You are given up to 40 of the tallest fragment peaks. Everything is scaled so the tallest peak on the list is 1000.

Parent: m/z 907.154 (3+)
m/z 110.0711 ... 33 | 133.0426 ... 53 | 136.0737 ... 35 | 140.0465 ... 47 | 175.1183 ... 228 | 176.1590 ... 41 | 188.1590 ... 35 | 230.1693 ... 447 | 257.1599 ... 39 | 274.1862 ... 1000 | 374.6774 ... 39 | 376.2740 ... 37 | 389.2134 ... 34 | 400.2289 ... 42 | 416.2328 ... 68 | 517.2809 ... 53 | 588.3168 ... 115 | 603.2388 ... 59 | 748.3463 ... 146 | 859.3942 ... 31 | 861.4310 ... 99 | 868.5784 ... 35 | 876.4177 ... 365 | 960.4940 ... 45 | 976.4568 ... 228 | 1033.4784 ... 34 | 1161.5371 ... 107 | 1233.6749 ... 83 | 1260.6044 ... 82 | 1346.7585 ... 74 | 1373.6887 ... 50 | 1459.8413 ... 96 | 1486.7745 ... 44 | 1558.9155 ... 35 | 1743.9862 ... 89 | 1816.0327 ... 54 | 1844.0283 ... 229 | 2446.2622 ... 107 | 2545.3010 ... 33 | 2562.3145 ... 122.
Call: (+229.16)-GETAC(+57.02)IDGQVLLK(+229.16)PGFGEDVR [0.99]
Elemental formula: C113[13C]8H197N29[15N]2O37S
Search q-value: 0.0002
Species: Nematostella vectensis
Order not shown by the fragments: G1-E2, P14-E18
Peaks accounted for: [(133.0426, "imm. C(cam)"), (175.1183, "y_1"), (230.1693, "tag ion"), (257.1599, "y_2-NH3"), (274.1862, "y_2"), (389.2134, "y_3"), (416.2328, "b_2"), (517.2809, "b_3"), (588.3168, "b_4"), (603.2388, "int(PGFGED)"), (748.3463, "b_5"), (859.3942, "y_8-NH3"), (861.4310, "b_6"), (876.4177, "y_8"), (976.4568, "b_7"), (1033.4784, "b_8"), (1161.5371, "b_9"), (1233.6749, "y_9"), (1260.6044, "b_10"), (1346.7585, "y_10"), (1373.6887, "b_11"), (1459.8413, "y_11"), (1486.7745, "b_12"), (1558.9155, "y_12"), (1743.9862, "y_14"), (1816.0327, "a_13"), (1844.0283, "b_13"), (2446.2622, "b_19")]

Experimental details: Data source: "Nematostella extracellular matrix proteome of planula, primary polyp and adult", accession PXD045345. Sample: Nematostella vectensis. Experimental condition: material: decellularized mesoglea (extracellular matrix). Proteolysis: trypsin. Instrument | Q Exactive.